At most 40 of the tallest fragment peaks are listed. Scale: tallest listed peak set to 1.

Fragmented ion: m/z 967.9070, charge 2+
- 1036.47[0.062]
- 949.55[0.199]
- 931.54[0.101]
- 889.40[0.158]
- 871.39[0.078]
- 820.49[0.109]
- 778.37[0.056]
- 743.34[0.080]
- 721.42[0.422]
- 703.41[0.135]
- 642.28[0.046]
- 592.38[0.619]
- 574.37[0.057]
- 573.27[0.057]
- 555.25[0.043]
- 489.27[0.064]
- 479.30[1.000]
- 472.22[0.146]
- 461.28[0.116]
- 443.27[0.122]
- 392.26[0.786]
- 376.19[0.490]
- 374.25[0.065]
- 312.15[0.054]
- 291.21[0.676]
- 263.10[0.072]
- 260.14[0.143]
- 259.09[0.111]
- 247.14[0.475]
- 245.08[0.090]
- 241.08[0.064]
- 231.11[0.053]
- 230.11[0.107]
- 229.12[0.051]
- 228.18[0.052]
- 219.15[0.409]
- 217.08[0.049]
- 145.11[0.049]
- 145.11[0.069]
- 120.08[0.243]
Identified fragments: 260.14 is b(1) +(itraq4)-D | 472.22 is b(3) +PD | 573.27 is b(4) +T | 889.40 is b(7) +STQ | 1036.47 is b(8) +F | 259.09 is y(2)-H2O | 555.25 is b(4)-H2O | 642.28 is b(5)-H2O | 743.34 is b(6)-H2O | 871.39 is b(7)-H2O | 120.08 is F immonium
Shortlist:
1. (itraq4)-DPDTSTQFMTQFDEE (90%)
PTMs: an iTRAQ 4-plex tag on the N-terminus; Formula: C79[13C]3H119N18[15N]O33S; Monoisotopic mass: 1933.8009 Da; Error: -0.8 ppm; Matched intensity: 15%; Bonds covered: 5 of 14; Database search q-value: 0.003; Protein's organism: Mus musculus; Measured neutral mass: 1933.799 Da; Order not shown by the fragments: P2-D3, S5-Q7, M9-E15

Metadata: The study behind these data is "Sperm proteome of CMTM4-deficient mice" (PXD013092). The sample derives from Mus musculus. The sample: material: sperm; itraq mix: Cmtm4 knockout and wild type. Proteolysis was carried out with trypsin. Analysis was carried out on Q Exactive.